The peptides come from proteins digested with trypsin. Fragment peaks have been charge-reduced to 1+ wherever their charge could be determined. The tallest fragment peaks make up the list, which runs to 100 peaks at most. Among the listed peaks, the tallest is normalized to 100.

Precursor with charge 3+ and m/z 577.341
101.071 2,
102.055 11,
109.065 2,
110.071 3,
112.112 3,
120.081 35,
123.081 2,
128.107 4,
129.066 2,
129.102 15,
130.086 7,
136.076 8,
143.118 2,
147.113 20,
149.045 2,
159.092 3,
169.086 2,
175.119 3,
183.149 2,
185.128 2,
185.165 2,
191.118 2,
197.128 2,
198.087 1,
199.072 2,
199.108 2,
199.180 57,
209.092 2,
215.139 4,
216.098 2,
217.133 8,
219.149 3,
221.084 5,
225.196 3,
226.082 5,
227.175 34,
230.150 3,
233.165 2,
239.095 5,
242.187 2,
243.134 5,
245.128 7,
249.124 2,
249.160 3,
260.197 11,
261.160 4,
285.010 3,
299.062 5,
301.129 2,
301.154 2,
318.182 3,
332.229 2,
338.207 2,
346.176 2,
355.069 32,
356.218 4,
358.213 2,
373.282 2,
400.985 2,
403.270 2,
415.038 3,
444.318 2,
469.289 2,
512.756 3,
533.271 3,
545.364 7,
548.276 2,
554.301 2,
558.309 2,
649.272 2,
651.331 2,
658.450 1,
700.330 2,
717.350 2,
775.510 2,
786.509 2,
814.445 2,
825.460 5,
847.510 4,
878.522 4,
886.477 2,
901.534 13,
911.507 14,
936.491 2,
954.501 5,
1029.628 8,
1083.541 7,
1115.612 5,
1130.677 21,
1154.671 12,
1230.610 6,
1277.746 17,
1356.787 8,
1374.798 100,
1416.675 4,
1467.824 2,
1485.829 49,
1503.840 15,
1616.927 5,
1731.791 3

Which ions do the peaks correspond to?
immonium Q 101.07 | immonium E 102.06 | immonium F 120.08 | y1-H2O 129.10 | y1-NH3 130.09 | y1 147.11 | internal-AL 185.13 | internal-LT-H2O 197.13 | a2 199.18 | internal-LT 215.14 | internal-PF-CO 217.13 | b2 227.18 | internal-TK 230.15 | y2-H2O 242.19 | internal-LE 243.13 | internal-PF 245.13 | internal-FT 249.12 | y2 260.20 | b3-H2O 338.21 | internal-PFT 346.18 | b3 356.22 | y3 373.28 | y4 444.32 | y5 545.36 | y6 658.45 | y7 786.51 | y8 901.53 | y9 1029.63 | y10 1130.68 | y11 1277.75 | y12-H2O 1356.79 | y12 1374.80 | y13-H2O 1485.83 | y13 1503.84 | y14 1616.93

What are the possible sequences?
LLEPFTKDQLTALIK
P(correct): 99%